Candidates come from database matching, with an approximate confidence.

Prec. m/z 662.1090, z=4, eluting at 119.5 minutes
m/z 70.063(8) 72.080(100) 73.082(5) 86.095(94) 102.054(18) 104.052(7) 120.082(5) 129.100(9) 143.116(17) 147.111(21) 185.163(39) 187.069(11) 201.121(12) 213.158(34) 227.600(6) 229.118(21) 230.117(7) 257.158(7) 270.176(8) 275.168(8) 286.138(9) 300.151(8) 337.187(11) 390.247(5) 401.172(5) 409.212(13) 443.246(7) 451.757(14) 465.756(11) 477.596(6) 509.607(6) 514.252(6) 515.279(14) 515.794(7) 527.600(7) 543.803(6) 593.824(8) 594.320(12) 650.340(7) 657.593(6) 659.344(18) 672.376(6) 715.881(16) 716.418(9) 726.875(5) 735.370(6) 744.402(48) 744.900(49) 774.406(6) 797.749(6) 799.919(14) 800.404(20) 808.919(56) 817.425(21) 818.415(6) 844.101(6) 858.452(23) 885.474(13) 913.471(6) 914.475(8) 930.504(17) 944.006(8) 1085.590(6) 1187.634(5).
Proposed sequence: VINDK(+43.01)FGIVEGLMTTVHSITATQK 0.50; else (+43.01)-VINDKFGIVEGLMTTVHSITATQK 0.05; else another sequence or form 0.45
Ions assigned (best match):
72.080 → V immonium
73.082 → V immonium iso1
86.095 → L/I immonium
102.054 → E immonium
104.052 → M immonium
120.082 → F immonium
147.111 → y1
185.163 → a2
187.069 → int(EG)
201.121 → int(TV)
213.158 → b2
229.118 → int(VE)
257.158 → y2-H2O
275.168 → y2
286.138 → int(VEG)
409.212 → b7²⁺
443.246 → y8²⁺
465.756 → b8²⁺
477.596 → y13³⁺
593.824 → y11²⁺
650.340 → y12-H2O²⁺
657.593 → prec-H2O⁴⁺
659.344 → y12²⁺
715.881 → y13²⁺
744.402 → y14²⁺
744.900 → y14²⁺ iso1
799.919 → y15-H2O²⁺
800.404 → b7-NH3
808.919 → y15²⁺
817.425 → b7
858.452 → y16²⁺
885.474 → y8
913.471 → b8-NH3
930.504 → b8
1085.590 → y10

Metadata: Taxonomy: Morus alba. Recorded for this sample: material: suspension culture cells; extract: total protein, phenol extraction, tryptic digest. Proteins were digested with trypsin. Instrument = 6550 iFunnel Q-TOF LC/MS; fragmentation = CID.